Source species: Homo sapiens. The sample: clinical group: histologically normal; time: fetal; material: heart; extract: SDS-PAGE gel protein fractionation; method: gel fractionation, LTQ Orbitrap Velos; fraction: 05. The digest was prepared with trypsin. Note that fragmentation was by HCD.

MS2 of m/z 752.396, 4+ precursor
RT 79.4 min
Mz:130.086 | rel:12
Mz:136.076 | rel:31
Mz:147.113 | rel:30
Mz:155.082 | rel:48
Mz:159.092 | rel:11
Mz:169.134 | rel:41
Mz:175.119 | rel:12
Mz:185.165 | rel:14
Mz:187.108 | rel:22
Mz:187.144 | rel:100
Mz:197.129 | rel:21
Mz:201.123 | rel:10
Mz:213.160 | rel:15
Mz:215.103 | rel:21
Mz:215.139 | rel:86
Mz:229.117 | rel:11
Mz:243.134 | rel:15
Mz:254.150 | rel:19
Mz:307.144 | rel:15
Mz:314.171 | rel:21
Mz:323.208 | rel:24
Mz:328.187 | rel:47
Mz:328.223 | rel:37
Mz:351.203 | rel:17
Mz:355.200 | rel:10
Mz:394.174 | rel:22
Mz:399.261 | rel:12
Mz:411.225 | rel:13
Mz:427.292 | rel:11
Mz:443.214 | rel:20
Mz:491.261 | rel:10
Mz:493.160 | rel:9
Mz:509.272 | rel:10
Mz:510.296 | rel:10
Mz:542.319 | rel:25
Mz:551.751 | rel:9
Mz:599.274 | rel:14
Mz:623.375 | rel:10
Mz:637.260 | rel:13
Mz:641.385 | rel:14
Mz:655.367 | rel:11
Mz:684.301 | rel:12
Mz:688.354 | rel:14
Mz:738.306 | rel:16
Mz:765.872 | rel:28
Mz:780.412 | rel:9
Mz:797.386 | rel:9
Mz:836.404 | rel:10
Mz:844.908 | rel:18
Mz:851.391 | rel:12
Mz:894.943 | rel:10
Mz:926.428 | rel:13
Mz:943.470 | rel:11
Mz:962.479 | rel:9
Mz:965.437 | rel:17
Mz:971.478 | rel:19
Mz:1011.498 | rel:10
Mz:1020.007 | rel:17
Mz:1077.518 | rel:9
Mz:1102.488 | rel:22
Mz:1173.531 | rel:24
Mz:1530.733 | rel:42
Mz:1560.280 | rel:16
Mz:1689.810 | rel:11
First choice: TIIVDVLDVPGPVGTPFLAHNLTNESC[Carbamidomethyl]K
Estimated confidence: very strong
Molecular formula: C134H216N34O42S
Matched intensity: 73%
Source protein: Titin (TTN, Q8WZ42)
Residues: 17534-17561
Species: Homo sapiens
Residues whose order the peaks leave open: T1-I2, L7-V9, G11-V13, G14-T15, P16-L18, N24-E25
Annotation:
Mz:130.086 | rel:12 | assignment:y1-NH3
Mz:136.076 | rel:31 | assignment:none
Mz:147.113 | rel:30 | assignment:y1
Mz:155.082 | rel:48 | assignment:internal PG
Mz:159.092 | rel:11 | assignment:none
Mz:169.134 | rel:41 | assignment:none
Mz:175.119 | rel:12 | assignment:none
Mz:185.165 | rel:14 | assignment:internal IV-CO
Mz:187.108 | rel:22 | assignment:internal VD-CO
Mz:187.144 | rel:100 | assignment:a2
Mz:197.129 | rel:21 | assignment:b2-H2O
Mz:201.123 | rel:10 | assignment:internal LD-CO
Mz:213.160 | rel:15 | assignment:internal IV
Mz:215.103 | rel:21 | assignment:internal VD
Mz:215.139 | rel:86 | assignment:b2
Mz:229.117 | rel:11 | assignment:internal LD
Mz:243.134 | rel:15 | assignment:none
Mz:254.150 | rel:19 | assignment:internal VPG
Mz:307.144 | rel:15 | assignment:y2
Mz:314.171 | rel:21 | assignment:internal VDV
Mz:323.208 | rel:24 | assignment:none
Mz:328.187 | rel:47 | assignment:internal IVD
Mz:328.223 | rel:37 | assignment:b3
Mz:351.203 | rel:17 | assignment:internal VPGP
Mz:355.200 | rel:10 | assignment:internal PVGT
Mz:394.174 | rel:22 | assignment:y3
Mz:399.261 | rel:12 | assignment:none
Mz:411.225 | rel:13 | assignment:none
Mz:427.292 | rel:11 | assignment:b4
Mz:443.214 | rel:20 | assignment:internal DVLD
Mz:491.261 | rel:10 | assignment:none
Mz:493.160 | rel:9 | assignment:none
Mz:509.272 | rel:10 | assignment:internal PGPVGT
Mz:510.296 | rel:10 | assignment:none
Mz:542.319 | rel:25 | assignment:b5
Mz:551.751 | rel:9 | assignment:y9(2+)
Mz:599.274 | rel:14 | assignment:none
Mz:623.375 | rel:10 | assignment:b6-H2O
Mz:637.260 | rel:13 | assignment:y5
Mz:641.385 | rel:14 | assignment:b6
Mz:655.367 | rel:11 | assignment:none
Mz:684.301 | rel:12 | assignment:none
Mz:688.354 | rel:14 | assignment:none
Mz:738.306 | rel:16 | assignment:y6
Mz:765.872 | rel:28 | assignment:y13(2+)
Mz:780.412 | rel:9 | assignment:none
Mz:797.386 | rel:9 | assignment:none
Mz:836.404 | rel:10 | assignment:none
Mz:844.908 | rel:18 | assignment:y15(2+)
Mz:851.391 | rel:12 | assignment:y7
Mz:894.943 | rel:10 | assignment:none
Mz:926.428 | rel:13 | assignment:none
Mz:943.470 | rel:11 | assignment:none
Mz:962.479 | rel:9 | assignment:y18-H2O(2+)
Mz:965.437 | rel:17 | assignment:y8
Mz:971.478 | rel:19 | assignment:y18(2+)
Mz:1011.498 | rel:10 | assignment:y19-NH3(2+)
Mz:1020.007 | rel:17 | assignment:y19(2+)
Mz:1077.518 | rel:9 | assignment:none
Mz:1102.488 | rel:22 | assignment:y9
Mz:1173.531 | rel:24 | assignment:y10
Mz:1530.733 | rel:42 | assignment:y13
Mz:1560.280 | rel:16 | assignment:none
Mz:1689.810 | rel:11 | assignment:none